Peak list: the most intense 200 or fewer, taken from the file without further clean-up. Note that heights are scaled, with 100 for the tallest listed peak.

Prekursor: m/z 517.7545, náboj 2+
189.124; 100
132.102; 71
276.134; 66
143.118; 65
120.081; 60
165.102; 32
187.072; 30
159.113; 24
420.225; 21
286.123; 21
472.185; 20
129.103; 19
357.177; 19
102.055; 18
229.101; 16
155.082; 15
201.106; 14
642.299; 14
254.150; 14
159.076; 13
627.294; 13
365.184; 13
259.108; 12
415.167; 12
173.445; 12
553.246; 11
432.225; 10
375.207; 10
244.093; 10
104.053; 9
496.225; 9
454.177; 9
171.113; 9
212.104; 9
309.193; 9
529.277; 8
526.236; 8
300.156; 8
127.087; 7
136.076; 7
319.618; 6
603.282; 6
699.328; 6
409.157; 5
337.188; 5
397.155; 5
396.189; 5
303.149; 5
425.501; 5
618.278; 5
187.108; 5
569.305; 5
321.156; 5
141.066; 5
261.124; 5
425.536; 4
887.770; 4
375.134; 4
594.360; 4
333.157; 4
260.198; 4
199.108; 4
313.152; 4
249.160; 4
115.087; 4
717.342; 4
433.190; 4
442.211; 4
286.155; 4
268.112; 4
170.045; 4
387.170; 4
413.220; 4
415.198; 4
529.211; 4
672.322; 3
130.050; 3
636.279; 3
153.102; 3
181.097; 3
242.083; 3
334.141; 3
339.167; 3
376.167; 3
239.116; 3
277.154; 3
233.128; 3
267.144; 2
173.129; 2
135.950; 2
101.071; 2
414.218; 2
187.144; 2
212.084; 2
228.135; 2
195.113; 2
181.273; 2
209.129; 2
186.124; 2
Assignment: FQVGPMGEGL
Chance of being right: 99%
Chemical formula: C46H71N11O14S
Monoisotopic mass: 1033.4903 Da
Intensity explained: 48%
Backbone bonds with an ion: 7 of 9
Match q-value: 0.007
Organism: Homo sapiens
Neutral mass: 1033.494 Da
Stretches of unproven order: F1-Q2, M6-G7
Peak identities: 189.124 -> y2, 132.102 -> y1, 276.134 -> b2, 120.081 -> immonium F, 286.123 -> int. GPM, 472.185 -> int. PMGEG, 357.177 -> y4-H2O, 102.055 -> immonium E, 254.150 -> int. VGP, 259.108 -> b2-NH3, 415.167 -> int. PMGE, 432.225 -> b4, 375.207 -> b3, 244.093 -> int. GEG, 104.053 -> immonium M, 171.113 -> y2-H2O, 529.277 -> b5, 300.156 -> y3-H2O, 603.282 -> y6, 699.328 -> b7-H2O, 375.134 -> int. MGEG, 717.342 -> b7, 415.198 -> b4-NH3, 101.071 -> immonium Q, 414.218 -> b4-H2O

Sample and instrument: Sample from Homo sapiens. Cryomilled cells lysed in IGEPAL buffer; HLA-I complexes captured with W6/32 antibody, eluted with 10% acetic acid, RP-HPLC fractionated into 48 fractions concatenated to 10; nanoLC C18 Orbitrap Fusion DDA, HCD, no enzyme. Digestion enzyme: none used. The data come from Orbitrap Fusion.